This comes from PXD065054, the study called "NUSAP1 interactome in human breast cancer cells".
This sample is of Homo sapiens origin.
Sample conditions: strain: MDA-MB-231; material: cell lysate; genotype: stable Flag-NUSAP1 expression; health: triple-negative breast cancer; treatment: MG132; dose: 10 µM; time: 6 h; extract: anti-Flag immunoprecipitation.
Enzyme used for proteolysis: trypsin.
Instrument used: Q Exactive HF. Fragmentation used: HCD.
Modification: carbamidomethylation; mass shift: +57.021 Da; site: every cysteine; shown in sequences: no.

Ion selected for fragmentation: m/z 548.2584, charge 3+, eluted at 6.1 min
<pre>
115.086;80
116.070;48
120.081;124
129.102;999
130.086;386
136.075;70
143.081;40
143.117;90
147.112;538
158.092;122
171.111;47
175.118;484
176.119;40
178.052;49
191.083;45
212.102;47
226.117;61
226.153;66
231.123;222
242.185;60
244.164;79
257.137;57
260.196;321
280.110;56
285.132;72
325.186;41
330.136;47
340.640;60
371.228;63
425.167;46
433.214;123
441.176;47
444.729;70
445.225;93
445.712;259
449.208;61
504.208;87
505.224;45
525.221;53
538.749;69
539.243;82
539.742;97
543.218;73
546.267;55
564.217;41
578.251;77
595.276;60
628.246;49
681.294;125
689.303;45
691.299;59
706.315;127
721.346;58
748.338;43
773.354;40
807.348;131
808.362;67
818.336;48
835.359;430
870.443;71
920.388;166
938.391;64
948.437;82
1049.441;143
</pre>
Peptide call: KHFEEHNSMNELK, confident, 99%
Modifications: none; Elemental formula: C70H107N21O23S; Calculated monoisotopic mass: 1641.7569 Da; Intensity explained: 37%; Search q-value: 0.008; Source protein: Nucleolar and spindle-associated protein 1 (NUSAP1, Q9BXS6); Measured neutral mass: 1641.753 Da
Interpreted peaks:
* 147.112 = y1
* 260.196 = y2
* 721.346 = y6
* 689.303 = y11(2+)
* 808.362 = b6
* 505.224 = b8(2+)
* 129.102 = y1-H2O
* 130.086 = y1-NH3
* 242.185 = y2-H2O
* 371.228 = y3-H2O
* 543.218 = HFEE internal
* 120.081 = imm(F)